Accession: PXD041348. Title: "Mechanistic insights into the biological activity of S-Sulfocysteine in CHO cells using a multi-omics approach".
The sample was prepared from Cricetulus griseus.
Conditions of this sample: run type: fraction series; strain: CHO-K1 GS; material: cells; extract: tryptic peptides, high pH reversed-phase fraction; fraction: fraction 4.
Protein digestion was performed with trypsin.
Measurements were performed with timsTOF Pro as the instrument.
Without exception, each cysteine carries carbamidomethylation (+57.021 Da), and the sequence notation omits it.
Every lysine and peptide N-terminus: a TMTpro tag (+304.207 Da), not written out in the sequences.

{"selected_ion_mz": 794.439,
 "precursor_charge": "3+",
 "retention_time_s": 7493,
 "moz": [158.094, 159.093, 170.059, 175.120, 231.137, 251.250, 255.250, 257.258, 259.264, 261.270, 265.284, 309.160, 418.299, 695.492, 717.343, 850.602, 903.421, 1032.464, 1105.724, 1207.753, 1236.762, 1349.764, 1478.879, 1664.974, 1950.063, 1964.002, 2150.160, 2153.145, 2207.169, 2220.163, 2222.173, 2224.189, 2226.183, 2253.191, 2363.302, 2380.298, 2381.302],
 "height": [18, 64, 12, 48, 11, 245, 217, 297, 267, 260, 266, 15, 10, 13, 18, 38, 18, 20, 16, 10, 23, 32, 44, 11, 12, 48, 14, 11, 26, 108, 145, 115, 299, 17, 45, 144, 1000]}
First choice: LKPGTMIEWGNNWAR (probable)
Modified residues: only the fixed ones
Calculated monoisotopic mass: 2380.2971 Da
Intensity explained: 36%
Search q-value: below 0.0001
Order taken from the database: P3-T5, G10-N12, W13-A14
Explained peaks:
158.094 → y1-NH3
159.093 → imm(W)
175.120 → y1
418.299 → b1
717.343 → y6
850.602 → b2
903.421 → y7
1032.464 → y8
1105.724 → b5
1236.762 → b6
1478.879 → b8
1664.974 → b9
1950.063 → b12
1964.002 → y14
2207.169 → b14
2381.302 → parent